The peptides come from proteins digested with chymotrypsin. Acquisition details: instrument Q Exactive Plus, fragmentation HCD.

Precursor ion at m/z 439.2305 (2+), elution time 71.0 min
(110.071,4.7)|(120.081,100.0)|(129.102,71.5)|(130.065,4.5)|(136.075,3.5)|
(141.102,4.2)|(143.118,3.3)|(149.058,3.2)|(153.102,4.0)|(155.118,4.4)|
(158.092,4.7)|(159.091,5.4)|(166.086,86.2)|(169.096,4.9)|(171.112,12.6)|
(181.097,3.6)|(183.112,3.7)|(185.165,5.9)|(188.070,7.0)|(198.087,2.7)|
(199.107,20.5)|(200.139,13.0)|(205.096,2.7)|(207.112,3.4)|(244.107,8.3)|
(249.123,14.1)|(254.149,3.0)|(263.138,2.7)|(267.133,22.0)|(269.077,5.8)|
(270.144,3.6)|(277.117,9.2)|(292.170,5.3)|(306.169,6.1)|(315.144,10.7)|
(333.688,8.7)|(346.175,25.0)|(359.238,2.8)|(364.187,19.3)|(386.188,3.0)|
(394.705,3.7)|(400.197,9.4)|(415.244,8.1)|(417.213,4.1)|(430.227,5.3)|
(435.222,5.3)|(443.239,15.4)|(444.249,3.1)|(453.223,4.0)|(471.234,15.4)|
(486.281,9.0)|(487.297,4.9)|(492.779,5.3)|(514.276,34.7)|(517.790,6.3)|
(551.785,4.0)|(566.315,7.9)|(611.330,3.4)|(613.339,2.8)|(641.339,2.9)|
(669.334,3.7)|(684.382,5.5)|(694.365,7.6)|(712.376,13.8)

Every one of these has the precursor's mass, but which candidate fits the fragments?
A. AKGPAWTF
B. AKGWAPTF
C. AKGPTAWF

(B)
How many b and y ions match? 6 for A, 10 for B and 3 for C.

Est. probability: 99%
Marked peaks: immonium F at 120.081; internal AP-28 at 141.102; immonium W at 159.091; y1 at 166.086; internal AP at 169.096; internal PT-28 at 171.112; internal PT-18 at 181.097; b2-17 at 183.112; internal PT at 199.107; b2 at 200.139; internal GW at 244.107; y2-18 at 249.123; y2 at 267.133; internal APT at 270.144; b6(2+) at 306.169; internal GWA at 315.144; y3-18 at 346.175; y3 at 364.187; y7-18(2+) at 394.705; a4 at 415.244; y4-18 at 417.213; parent-18(2+) at 430.227; y4 at 435.222; b4 at 443.239; a5 at 486.281; b5 at 514.276; b6 at 611.330; a7 at 684.382; b7-18 at 694.365; b7 at 712.376